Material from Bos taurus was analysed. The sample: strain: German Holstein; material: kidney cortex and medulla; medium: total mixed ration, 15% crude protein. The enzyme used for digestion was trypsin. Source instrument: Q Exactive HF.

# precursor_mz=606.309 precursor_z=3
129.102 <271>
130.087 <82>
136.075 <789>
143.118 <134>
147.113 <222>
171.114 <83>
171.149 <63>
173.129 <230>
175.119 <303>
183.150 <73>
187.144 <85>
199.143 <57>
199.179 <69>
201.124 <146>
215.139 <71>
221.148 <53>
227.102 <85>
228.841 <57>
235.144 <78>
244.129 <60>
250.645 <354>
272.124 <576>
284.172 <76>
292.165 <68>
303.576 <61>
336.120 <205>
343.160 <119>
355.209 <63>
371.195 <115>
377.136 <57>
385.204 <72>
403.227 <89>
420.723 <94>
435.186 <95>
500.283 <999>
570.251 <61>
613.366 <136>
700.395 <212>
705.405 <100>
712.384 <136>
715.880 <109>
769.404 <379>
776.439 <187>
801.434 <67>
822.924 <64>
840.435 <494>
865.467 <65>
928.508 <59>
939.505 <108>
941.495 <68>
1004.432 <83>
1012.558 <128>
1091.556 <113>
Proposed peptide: DGYVYKYDLSLPLDR (confidence 0.99)
Mods: none; Calculated monoisotopic mass: 1815.9043 Da; Explained intensity: 46%; Backbone bonds with an ion: 11 of 14; Species: Bos taurus; Order not fixed by the main ion series: D1-G2, Y5-K6, L13-D14
Peak identities:
y4: 500.28
immonium Y: 136.08
y4++: 250.65
y1: 175.12
internal-LS-CO: 173.13
y6: 700.40
b3: 336.12
internal-LS: 201.12
y5: 613.37
y9: 1091.56
b4: 435.19
y3: 403.23
b8: 1004.43
internal-YK: 292.17
y13++: 822.92
internal-YKYD: 570.25
y8: 928.51